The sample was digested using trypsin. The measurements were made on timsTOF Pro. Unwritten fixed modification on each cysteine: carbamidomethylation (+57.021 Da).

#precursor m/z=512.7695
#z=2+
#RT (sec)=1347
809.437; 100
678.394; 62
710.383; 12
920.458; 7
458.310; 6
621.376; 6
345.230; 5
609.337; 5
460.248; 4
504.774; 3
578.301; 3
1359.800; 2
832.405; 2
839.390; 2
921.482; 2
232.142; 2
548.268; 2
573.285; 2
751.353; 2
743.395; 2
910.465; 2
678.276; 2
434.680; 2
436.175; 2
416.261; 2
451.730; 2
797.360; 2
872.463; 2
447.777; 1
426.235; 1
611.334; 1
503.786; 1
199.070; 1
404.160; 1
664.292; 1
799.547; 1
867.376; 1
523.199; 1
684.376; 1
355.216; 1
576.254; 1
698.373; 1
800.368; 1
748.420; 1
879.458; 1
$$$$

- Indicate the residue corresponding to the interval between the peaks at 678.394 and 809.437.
  A difference of 131.043 is observed; it matches methionine (M), residue mass 131.040.

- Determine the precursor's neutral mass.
  Subtract 1.00728 from the m/z and multiply the result by 2: 1023.524 Da.

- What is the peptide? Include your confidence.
  #1 SQMGYILGR [99%]

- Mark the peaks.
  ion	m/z
b2-NH3	199.070
y2	232.142
y3	345.230
b4	404.160
y4	458.310
y5	621.376
y6	678.394
y7	809.437
b8-H2O	832.405
y8-NH3	920.458

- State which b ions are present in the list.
  b4.